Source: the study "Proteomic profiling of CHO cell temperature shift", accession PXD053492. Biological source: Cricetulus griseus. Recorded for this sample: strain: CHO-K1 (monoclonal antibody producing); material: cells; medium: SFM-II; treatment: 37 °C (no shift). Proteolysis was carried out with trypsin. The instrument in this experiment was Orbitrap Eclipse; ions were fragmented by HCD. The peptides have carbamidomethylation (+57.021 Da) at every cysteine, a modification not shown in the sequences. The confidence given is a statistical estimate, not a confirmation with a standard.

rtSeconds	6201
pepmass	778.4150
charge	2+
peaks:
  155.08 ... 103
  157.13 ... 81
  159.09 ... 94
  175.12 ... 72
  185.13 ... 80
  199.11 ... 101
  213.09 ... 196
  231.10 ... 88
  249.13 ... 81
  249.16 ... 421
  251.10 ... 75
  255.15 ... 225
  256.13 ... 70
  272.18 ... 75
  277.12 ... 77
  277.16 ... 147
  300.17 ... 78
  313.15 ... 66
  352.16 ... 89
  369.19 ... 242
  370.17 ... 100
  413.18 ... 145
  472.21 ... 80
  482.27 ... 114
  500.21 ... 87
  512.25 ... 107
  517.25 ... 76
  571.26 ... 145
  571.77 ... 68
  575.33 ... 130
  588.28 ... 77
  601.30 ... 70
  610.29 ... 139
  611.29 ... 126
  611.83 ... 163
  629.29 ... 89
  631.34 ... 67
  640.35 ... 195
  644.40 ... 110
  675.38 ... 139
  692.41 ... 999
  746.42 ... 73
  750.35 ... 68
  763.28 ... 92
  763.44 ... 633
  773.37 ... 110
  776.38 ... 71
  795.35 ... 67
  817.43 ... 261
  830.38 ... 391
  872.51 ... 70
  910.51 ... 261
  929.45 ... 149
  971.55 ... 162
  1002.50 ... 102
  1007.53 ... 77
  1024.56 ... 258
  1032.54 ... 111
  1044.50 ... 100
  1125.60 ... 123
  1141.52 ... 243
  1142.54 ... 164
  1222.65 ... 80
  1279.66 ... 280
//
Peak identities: [(255.15, "y2"), (369.19, "y3"), (482.27, "y4"), (692.41, "y6"), (763.44, "y7"), (910.51, "y8"), (1024.56, "y9"), (1125.60, "y10"), (1222.65, "y11"), (611.83, "y11^2+"), (1279.66, "y12"), (640.35, "y12^2+"), (277.16, "b2"), (352.16, "y3-NH3"), (675.38, "y6-NH3"), (746.42, "y7-NH3"), (1007.53, "y9-NH3"), (631.34, "y12-H2O^2+"), (629.29, "b6-NH3"), (249.16, "a2"), (155.08, "internal GP"), (199.11, "internal PT"), (256.13, "internal GPT"), (370.17, "internal GPTN"), (575.33, "internal PIINH")]
Candidate sequences: {"LYGPTNFAPIINHV": 0.99}
Modifications: none
Molecular formula: C74H110N18O19
Explained intensity: 54%
Protein's organism: Cricetulus griseus
Measured neutral mass: 1554.815 Da
Peptide ends: one end was not made by the enzyme
Residues whose order the peaks leave open: L1-Y2, P9-I10, H13-V14